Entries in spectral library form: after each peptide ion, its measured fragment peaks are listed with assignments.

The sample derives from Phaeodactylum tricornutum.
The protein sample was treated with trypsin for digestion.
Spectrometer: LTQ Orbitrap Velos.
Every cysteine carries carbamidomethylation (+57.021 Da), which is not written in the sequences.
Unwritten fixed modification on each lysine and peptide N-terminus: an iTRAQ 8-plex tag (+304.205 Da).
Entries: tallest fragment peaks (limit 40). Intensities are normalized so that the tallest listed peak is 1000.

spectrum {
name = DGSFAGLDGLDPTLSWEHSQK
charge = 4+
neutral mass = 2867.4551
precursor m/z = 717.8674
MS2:
(1352.659;88) [b11];
(1205.628;64) [y7];
(1124.550;234) [b9];
(1067.528;95) [b8];
(958.985;267) [y14++];
(952.498;161) [b7];
(932.504;69) [y5];
(901.973;215) [y13++ isotope];
(901.470;173) [y13++];
(872.965;68) [y12++];
(839.418;616) [b6];
(816.418;569) [y11++];
(803.464;114) [y4];
(782.394;271) [b5];
(758.905;1000) [y10++];
(749.898;93) [y10-H2O++];
(711.358;259) [b4];
(710.378;95) [y9++];
(666.406;63) [y3];
(659.858;132) [y8++];
(603.313;199) [y7++];
(564.290;128) [b3];
(546.276;53) [b3-H2O];
(506.272;243) [y10+++];
(476.756;54);
(451.315;140) [y1];
(420.205;74);
(401.166;83) [DGLD internal];
(391.701;91);
(379.149;65);
(357.178;50) [AGLD internal];
(347.177;56);
(335.158;80);
(305.210;52) [intact tag];
(286.140;159) [GLD internal];
(221.194;48);
(219.194;101);
(171.113;84) [GL internal];
(161.110;46);
(143.118;52) [GL-CO internal]
}
Match confidence: 99%

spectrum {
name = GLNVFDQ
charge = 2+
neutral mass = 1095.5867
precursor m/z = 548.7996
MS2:
(688.426;182) [b4];
(660.430;141) [a4];
(589.357;1000) [b3];
(561.362;114) [a3];
(475.315;271) [b2];
(451.317;70);
(447.320;141) [a2];
(420.237;41);
(362.231;376) [b1];
(305.209;67) [intact tag];
(263.103;54) [FD internal];
(262.103;216) [y2];
(245.076;123) [y2-NH3];
(244.092;66) [y2-H2O];
(235.106;37) [FD-CO internal];
(227.066;53);
(223.200;38);
(221.194;49);
(219.194;106);
(217.097;31);
(205.190;40);
(203.183;59);
(201.184;122);
(186.123;34);
(185.056;168);
(175.119;45);
(161.110;33);
(157.097;29);
(149.116;30);
(147.109;48);
(147.076;373) [y1];
(145.108;47);
(143.101;39);
(141.101;33);
(141.094;32);
(133.061;82);
(130.050;369) [y1-NH3];
(110.071;43);
(102.055;27);
(101.071;39) [imm(Q)]
}
Match confidence: 99%

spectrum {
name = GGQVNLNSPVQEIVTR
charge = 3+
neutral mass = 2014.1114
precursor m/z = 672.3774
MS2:
(1142.617;490) [y10];
(1124.603;165) [y10-H2O];
(1074.574;113) [b8];
(1028.573;424) [y9];
(987.549;207) [b7];
(941.542;1000) [y8];
(897.495;79);
(873.510;213) [b6];
(854.493;217);
(844.488;283) [y7];
(761.407;87);
(760.423;708) [b5];
(759.430;88);
(745.418;507) [y6];
(646.379;362) [b4];
(617.362;243) [y5];
(547.312;813) [b3];
(529.286;90);
(505.784;100) [y9-H2O++];
(488.316;163) [y4];
(471.275;214) [y8++];
(451.315;224);
(437.256;198);
(419.250;145) [b2];
(418.290;88);
(375.235;156) [y3];
(362.234;80) [b1];
(305.211;108) [intact tag];
(223.201;93);
(221.194;128);
(219.194;183);
(214.119;83) [VN internal];
(201.185;130);
(200.139;93);
(175.119;150) [y1];
(161.111;91);
(157.097;92);
(147.110;89);
(136.076;82);
(110.071;142)
}
Match confidence: 99%

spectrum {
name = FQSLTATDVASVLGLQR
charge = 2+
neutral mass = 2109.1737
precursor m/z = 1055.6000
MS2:
(1806.974;368);
(1805.978;294);
(1658.901;209) [y16];
(1641.875;97) [y16-NH3];
(1530.844;289) [y15];
(1443.814;185) [y14];
(1330.733;301) [y13];
(1229.689;204) [y12];
(1168.621;185) [b8];
(1158.648;175) [y11];
(1057.606;212) [y10];
(942.573;1000) [y9];
(881.507;93) [b5];
(843.504;183) [y8];
(780.448;159) [b4];
(772.472;122) [y7];
(762.438;106) [b4-H2O];
(752.460;94) [a4];
(667.367;343) [b3];
(649.356;133) [b3-H2O];
(586.364;157) [y5];
(580.337;357) [b2];
(552.342;121) [a2];
(473.283;149) [y4];
(452.279;825) [b1];
(424.283;314) [a1];
(387.186;99) [ATDV internal];
(305.208;178);
(304.228;94);
(286.151;241) [y2-NH3];
(219.194;238);
(205.190;109);
(203.183;157);
(201.183;408);
(175.119;609) [y1];
(161.111;125);
(147.109;128);
(145.108;165);
(143.100;141);
(141.094;110)
}
Match confidence: 99%